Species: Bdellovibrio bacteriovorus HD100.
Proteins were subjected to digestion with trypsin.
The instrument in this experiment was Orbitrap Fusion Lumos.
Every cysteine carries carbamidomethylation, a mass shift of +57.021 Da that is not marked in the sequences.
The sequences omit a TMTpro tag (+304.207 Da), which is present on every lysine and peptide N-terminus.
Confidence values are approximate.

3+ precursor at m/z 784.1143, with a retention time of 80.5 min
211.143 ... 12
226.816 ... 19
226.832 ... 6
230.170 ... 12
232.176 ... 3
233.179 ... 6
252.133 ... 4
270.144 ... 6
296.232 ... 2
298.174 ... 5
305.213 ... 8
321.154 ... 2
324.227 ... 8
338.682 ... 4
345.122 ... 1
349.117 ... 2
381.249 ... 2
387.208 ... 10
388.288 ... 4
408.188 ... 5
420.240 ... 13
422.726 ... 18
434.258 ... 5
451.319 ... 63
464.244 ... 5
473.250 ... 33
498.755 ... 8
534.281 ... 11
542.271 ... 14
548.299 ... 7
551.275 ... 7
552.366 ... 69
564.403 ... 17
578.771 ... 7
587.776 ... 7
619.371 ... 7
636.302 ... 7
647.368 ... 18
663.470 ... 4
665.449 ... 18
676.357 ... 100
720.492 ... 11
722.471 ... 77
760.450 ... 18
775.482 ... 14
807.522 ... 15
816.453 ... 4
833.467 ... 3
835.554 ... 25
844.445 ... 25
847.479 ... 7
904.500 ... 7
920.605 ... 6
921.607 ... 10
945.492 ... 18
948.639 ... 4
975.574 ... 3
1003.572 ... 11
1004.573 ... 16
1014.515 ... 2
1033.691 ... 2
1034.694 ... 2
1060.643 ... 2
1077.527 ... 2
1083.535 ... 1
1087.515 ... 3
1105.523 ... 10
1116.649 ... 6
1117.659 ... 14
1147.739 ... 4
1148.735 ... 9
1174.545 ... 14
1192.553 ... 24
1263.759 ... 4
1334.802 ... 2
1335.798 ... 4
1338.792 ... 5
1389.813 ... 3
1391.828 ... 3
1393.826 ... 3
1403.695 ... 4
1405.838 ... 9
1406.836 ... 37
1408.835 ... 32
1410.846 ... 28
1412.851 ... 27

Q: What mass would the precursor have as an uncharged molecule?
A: 2349.321 Da, obtained as 3 × (m/z − 1.00728).

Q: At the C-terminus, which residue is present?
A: Lysine, i.e. K.

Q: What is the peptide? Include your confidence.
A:
  EGGQPATCSPLLLGITK (confidence 99%)

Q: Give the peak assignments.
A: y1 (451.319) | y2 (552.366) | y3 (665.449) | y4 (722.471) | y5 (835.554) | y6 (948.639) | y10 (1405.838) | b1 (434.258) | b3 (548.299) | b4 (676.357) | b6 (844.445) | b7 (945.492) | b8 (1105.523) | b9 (1192.553) | y3-H2O²⁺ (324.227) | b8-H2O (1087.515) | b9-H2O (1174.545) | a6 (816.453) | a8 (1077.527) | int(PL) (211.143) | int(PAT-H2O) (252.133) | int(PAT) (270.144) | int(SPL) (298.174) | int(CSP) (345.122) | int(TCS) (349.117) | intact tag (305.213)
Looks chimeric with: DNLLSGVLK [z=2] - b2 (534.281) | y2 (564.403) | b3 (647.368) | y3 (663.470) | y4 (720.492) | b4 (760.450) | y5 (807.522) | b5 (847.479) | b6 (904.500) | y6 (920.605) | b7 (1003.572) | y7 (1033.691) | b8 (1116.649) | y8 (1147.739)